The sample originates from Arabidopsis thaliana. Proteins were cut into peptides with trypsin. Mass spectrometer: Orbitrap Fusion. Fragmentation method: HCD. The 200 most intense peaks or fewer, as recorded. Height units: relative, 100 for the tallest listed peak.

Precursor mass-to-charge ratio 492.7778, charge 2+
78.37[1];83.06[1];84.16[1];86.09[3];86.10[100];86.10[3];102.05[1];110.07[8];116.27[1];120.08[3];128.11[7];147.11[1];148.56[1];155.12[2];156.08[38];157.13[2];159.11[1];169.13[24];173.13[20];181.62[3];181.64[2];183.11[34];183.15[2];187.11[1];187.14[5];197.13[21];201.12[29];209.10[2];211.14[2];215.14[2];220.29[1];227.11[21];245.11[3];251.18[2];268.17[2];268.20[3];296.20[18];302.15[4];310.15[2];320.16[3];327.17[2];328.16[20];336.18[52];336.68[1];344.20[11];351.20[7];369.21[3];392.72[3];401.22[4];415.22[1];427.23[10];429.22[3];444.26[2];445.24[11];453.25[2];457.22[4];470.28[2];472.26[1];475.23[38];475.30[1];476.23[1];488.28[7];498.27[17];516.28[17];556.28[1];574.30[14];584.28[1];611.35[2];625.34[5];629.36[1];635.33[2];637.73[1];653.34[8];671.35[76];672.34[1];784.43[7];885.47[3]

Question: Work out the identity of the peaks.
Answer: immonium L/I at 86.10, immonium H at 110.07, immonium F at 120.08, y1 at 156.08, int. PV-CO at 169.13, a2 at 173.13, b2-H2O at 183.11, int. IP-CO at 183.15, int. TI-CO at 187.14, int. PV at 197.13, b2 at 201.12, y2-H2O at 209.10, int. IP at 211.14, int. TI at 215.14, y2 at 227.11, b3-H2O at 296.20, int. FTA-H2O at 302.15, y3-H2O at 310.15, int. FTA at 320.16, y6-H2O²⁺ at 327.17, y3 at 328.16, y6²⁺ at 336.18, y6²⁺ 13C at 336.68, int. PVF at 344.20, y7²⁺ at 392.72, int. PVFT at 445.24, y4-H2O at 457.22, y4 at 475.23, y4 13C at 476.23, int. PVFTA at 516.28, y5-H2O at 556.28, y5 at 574.30, y6-H2O at 653.34, y6 at 671.35, y7 at 784.43, y8 at 885.47

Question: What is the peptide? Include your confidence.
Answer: VTIPVFTAH, probability 0.99

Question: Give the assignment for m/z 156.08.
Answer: m/z: 156.08 | Ion: y1 | Description: the last residue (H), charge 1+

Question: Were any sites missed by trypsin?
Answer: None present.